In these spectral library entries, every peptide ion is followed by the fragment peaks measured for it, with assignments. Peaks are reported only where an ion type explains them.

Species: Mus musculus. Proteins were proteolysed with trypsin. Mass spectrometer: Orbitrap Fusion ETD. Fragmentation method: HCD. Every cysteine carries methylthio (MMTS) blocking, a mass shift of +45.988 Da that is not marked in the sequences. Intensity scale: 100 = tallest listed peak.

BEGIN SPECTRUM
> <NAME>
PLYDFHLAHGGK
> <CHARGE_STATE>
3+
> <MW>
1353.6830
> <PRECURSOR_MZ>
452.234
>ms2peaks
[120.0805,43] [F immonium]
[129.1019,100] [y_1-H2O]
[130.0860,43] [y_1-NH3]
[136.0754,80] [Y immonium]
[147.1126,64] [y_1]
[183.1490,79] [a_2]
[187.1076,20] [y_2-NH3]
[204.1342,20] [y_2]
[211.1440,38] [b_2]
[261.1560,36] [y_3]
[360.2013,20] [y_7++]
[398.2167,34] [y_4]
[400.1629,21] [internal DFH]
[433.7368,14] [y_8++]
[469.2519,36] [y_5]
[489.2350,16] [b_4]
[572.7824,17] [y_10++]
[582.3370,47] [y_6]
[719.3951,27] [y_7]
[981.4927,15] [y_9]
END SPECTRUM
Posterior probability: 99%